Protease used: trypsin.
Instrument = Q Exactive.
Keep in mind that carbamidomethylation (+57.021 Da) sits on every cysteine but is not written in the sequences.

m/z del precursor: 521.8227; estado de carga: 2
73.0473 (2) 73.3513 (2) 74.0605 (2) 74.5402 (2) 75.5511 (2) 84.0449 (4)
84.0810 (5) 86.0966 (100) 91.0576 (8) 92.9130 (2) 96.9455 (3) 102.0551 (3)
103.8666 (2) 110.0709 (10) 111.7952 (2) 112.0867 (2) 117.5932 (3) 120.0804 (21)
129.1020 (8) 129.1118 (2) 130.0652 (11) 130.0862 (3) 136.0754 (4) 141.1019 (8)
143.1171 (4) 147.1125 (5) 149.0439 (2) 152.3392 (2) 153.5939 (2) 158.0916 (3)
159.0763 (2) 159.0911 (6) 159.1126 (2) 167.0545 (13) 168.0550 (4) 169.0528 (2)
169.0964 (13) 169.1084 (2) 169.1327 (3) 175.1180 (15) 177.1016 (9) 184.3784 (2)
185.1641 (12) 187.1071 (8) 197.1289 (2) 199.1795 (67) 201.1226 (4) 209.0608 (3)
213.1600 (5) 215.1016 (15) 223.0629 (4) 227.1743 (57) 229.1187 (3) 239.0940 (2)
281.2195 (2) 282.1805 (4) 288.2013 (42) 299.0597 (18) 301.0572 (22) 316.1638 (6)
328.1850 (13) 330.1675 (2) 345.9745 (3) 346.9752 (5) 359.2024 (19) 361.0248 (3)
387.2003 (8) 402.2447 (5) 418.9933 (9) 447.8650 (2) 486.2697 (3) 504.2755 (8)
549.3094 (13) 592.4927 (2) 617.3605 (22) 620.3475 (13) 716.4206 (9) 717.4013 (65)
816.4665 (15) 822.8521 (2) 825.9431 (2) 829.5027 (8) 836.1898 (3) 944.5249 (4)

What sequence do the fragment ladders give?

Precursor m/z = 521.8227, charge = 2+, neutral mass = 1041.631 Da.

y ions: C-terminus first, starting mass water plus a proton (19.018):
y1 175.1180: +156.1002 = R
y 402.2447: +227.1267 = a gap that could be A + R, or L/I + N, or Q + V
y 549.3094: +147.0647 = F
y 620.3475: +71.0381 = A
y 717.4013: +97.0538 = P
y 816.4665: +99.0652 = V
From the last y ion to the intact peptide (MH+): 226.17 = perhaps L/I + L/I

These steps get as far as {226.17}VPAF{227.1267}R, leaving the gaps open.

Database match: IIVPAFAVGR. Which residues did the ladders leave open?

II accounts for the 226.17 gap (calc. 226.168).
AVG accounts for the 227.1267 gap (calc. 227.127).
Calculated mass 1041.634 Da; observed 1041.631 Da.

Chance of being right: 0.99
Peak assignments:
mz,ion
175.1180,y1
402.2447,y4
549.3094,y5
620.3475,y6
717.4013,y7
359.2024,y7^2
816.4665,y8
227.1743,b2
158.0916,y1-NH3
199.1795,a2
141.1019,int PA-CO
169.0964,int PA
169.1327,int VP-CO
185.1641,int IV-CO
197.1289,int VP
213.1600,int IV
316.1638,int PAF
387.2003,int PAFA
486.2697,int PAFAV
86.0966,imm L/I
112.0867,imm R-NH3
120.0804,imm F
129.1118,imm R